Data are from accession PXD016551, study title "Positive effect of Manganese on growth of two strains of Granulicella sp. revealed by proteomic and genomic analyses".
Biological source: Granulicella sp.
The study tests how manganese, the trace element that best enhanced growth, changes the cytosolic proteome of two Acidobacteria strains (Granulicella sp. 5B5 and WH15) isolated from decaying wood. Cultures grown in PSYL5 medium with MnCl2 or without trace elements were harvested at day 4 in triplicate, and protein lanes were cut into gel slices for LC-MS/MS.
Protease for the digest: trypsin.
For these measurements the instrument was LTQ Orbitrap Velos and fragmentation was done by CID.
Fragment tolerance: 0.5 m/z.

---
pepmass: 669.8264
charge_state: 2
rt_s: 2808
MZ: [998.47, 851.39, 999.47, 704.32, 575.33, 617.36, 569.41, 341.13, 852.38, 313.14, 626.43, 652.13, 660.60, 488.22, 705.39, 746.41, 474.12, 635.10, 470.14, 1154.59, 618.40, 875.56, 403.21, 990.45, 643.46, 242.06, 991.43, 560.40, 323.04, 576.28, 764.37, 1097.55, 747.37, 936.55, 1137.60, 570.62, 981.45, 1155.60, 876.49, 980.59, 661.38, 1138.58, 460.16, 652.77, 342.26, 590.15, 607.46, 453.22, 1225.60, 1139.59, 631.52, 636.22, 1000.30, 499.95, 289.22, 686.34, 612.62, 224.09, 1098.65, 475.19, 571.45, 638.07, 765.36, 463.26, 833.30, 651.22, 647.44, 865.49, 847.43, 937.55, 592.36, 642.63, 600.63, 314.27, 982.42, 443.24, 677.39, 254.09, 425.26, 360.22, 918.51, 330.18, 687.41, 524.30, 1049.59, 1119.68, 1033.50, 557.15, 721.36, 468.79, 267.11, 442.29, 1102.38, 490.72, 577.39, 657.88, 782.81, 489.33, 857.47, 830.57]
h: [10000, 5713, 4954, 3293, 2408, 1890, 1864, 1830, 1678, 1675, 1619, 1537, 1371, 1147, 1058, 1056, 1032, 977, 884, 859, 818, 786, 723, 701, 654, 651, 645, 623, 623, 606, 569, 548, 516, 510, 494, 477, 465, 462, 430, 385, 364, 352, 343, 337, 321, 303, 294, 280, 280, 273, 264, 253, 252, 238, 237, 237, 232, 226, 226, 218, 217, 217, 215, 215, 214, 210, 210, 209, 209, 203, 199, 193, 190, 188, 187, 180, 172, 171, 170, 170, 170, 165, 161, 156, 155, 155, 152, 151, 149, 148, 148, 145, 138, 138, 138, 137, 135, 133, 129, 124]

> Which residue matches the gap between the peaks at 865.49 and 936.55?
Here the gap is 71.06, a match for alanine (A) with its residue mass of 71.04.

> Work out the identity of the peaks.
224.09: b3-H2O, 242.06: b3, 289.22: y2, 313.14: a4, 341.13: b4, 403.21: y3, 460.16: a5, 470.14: b5-H2O, 474.12: y4, 475.19: y4 13C, 488.22: b5, 489.33: b5 13C, 575.33: y5, 576.28: y5 13C, 617.36: b6-H2O or y11-H2O(2+), 626.43: y11(2+), 660.60: prec-H2O(2+), 686.34: y6-H2O, 704.32: y6, 705.39: y6 13C, 746.41: b7-H2O, 747.37: b7-H2O 13C, 764.37: b7, 765.36: b7 13C, 833.30: y7-H2O, 847.43: b8-H2O, 851.39: y7, 852.38: y7 13C, 865.49: b8, 936.55: b9, 937.55: b9 13C, 981.45: y8-NH3, 982.42: y8-NH3 13C, 998.47: y8, 999.47: y8 13C, 1097.55: y9, 1098.65: y9 13C, 1137.60: y10-NH3, 1138.58: y10-NH3 13C, 1154.59: y10, 1155.60: y10 13C

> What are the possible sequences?
1) SPGVFFETANNR | secure

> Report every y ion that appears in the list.
y2, y3, y4, y5, y6, y7, y8, y9, y10 and y11.